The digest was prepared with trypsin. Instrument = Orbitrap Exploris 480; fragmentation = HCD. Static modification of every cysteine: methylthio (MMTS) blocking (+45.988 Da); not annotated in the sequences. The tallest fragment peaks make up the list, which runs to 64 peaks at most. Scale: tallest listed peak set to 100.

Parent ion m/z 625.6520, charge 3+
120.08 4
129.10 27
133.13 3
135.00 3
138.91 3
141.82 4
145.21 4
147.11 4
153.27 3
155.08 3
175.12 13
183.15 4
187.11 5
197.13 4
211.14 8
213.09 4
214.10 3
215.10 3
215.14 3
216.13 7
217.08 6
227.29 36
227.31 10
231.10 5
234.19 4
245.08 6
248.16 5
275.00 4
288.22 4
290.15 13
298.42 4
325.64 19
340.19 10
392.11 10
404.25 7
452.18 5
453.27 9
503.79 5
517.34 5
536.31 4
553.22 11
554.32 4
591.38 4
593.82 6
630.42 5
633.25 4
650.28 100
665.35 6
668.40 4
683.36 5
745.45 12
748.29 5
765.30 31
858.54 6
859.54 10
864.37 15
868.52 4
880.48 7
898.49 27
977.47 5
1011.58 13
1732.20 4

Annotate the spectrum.
175.12: y1+
183.15: PL-CO internal
187.11: VD-CO internal
197.13: LT-H2O internal
211.14: PL internal
213.09: DP internal
215.10: VD internal
215.14: LT internal
216.13: b2+
231.10: TE internal
325.64: y5++
340.19: PLE internal
452.18: y3+
453.27: PLEL internal
553.22: y4+
554.32: PLELT internal
633.25: y5-NH3+
650.28: y5+
668.40: b6+
683.36: PLELTE internal
748.29: y6-NH3+
765.30: y6+
864.37: y7+
880.48: b8-H2O+
898.49: b8+
1011.58: b9+

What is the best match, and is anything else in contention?
SKPLELTEIVDPTQCR
Posterior probability: 99%